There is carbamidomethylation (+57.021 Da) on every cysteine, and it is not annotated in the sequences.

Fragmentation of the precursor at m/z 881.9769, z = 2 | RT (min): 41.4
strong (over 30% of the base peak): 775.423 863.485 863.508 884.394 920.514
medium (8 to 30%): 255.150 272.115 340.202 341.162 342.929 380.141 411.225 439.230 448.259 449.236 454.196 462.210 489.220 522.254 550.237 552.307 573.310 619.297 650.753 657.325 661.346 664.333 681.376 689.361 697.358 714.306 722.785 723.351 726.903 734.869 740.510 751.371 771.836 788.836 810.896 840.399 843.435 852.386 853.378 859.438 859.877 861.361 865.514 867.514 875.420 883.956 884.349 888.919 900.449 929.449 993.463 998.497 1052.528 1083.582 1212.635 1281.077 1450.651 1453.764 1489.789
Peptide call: VNPQLGAYGPPPQVIGR (confidence 0.90)
Mods: none | Elemental formula: C80H127N23O22 | Monoisotopic mass: 1761.9526 Da | Mass error: -7.6 ppm | Share of listed intensity explained: 25% | Bonds covered: 7 of 16 | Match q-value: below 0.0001 | Observed mass: 1761.939 Da
Peak labels:
ion	m/z
b4	439.230
b5	552.307
y14++	726.903
y15++	775.423
b8	843.435
y8	863.508
b9	900.449
y9	920.514
y10	1083.582

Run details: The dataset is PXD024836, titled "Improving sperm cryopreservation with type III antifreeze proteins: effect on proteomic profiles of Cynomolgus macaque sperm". Conditions of this sample: organism: Macaca fascicularis; material: sperm. The digesting enzyme was trypsin. Acquired on timsTOF Pro.